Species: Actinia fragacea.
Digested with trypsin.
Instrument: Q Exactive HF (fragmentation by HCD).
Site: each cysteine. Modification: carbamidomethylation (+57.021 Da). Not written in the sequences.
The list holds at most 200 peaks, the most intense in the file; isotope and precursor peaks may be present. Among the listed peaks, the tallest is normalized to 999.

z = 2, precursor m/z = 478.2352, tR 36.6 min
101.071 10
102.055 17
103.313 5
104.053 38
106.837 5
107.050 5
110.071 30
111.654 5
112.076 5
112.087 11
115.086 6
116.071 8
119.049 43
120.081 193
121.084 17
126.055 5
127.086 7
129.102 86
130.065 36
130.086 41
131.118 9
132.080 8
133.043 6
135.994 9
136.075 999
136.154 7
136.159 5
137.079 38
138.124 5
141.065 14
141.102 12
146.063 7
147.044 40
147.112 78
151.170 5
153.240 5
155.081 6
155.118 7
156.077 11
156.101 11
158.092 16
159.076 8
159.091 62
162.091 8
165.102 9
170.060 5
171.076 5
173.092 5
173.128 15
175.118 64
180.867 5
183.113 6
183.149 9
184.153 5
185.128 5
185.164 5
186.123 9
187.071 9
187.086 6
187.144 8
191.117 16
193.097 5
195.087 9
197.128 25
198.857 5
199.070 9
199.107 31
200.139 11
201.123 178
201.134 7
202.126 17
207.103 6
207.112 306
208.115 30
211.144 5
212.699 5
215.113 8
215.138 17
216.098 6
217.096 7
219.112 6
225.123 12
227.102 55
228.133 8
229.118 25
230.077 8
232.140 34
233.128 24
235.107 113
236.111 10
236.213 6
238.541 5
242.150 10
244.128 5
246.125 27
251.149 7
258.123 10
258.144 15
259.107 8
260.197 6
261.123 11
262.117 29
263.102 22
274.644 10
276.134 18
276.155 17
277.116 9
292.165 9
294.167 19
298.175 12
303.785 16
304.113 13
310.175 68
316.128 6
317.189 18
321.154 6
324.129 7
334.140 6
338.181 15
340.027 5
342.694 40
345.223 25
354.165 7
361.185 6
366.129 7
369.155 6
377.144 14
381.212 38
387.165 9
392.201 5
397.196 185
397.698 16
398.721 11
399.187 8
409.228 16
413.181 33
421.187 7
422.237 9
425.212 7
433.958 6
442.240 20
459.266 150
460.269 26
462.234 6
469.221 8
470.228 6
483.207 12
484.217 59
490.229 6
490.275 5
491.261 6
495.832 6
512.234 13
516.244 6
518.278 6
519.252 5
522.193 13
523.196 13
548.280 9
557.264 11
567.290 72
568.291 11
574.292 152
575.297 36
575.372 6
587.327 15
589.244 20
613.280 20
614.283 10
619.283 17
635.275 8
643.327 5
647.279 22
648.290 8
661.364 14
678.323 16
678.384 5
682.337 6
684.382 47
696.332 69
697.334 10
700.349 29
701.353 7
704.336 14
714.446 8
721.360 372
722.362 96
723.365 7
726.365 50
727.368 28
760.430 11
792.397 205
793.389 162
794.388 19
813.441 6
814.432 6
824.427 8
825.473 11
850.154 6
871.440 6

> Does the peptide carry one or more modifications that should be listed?
None to report.

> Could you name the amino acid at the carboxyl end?
Arginine, symbol R.

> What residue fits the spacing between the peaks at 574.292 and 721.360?
The gap comes to 147.068. The residue that fits is phenylalanine (F), residue mass 147.068.

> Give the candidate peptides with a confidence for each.
YAFDNIGR (confidence 99%)

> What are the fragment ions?
immonium R-NH3 at 112.087, immonium F at 120.081, immonium F 13C at 121.084, immonium Y at 136.075, immonium Y 13C at 137.079, y(1)-NH3 at 158.092, y(1) at 175.118, int. AF-CO at 191.117, int. NI-CO at 200.139, a(2) at 207.112, a(2) 13C at 208.115, y(2)-NH3 at 215.113, b(2)-H2O at 217.096, int. AF at 219.112, int. NI at 228.133, int. DN at 230.077, y(2) at 232.140, b(2) at 235.107, b(2) 13C at 236.111, int. FD at 263.102, int. AFD at 334.140, y(3) at 345.223, y(6)^2 at 361.185, int. FDN at 377.144, y(4)-NH3 at 442.240, y(4) at 459.266, y(4) 13C at 460.269, int. FDNI at 490.229, y(5)-NH3 at 557.264, y(5) at 574.292, y(5) 13C at 575.297, y(6)-NH3 at 704.336, y(6) at 721.360, y(6) 13C at 722.362, y(6) 13C2 at 723.365, y(7) at 792.397

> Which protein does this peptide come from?
Endothelin-converting enzyme 1-like (LOC116308221, A0A6P8J499, Actinia tenebrosa), residues 238 to 245.

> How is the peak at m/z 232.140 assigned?
That's y(2) at m/z 232.140, in other words the last 2 residues (GR), charge 1+.

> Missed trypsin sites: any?
No missed sites.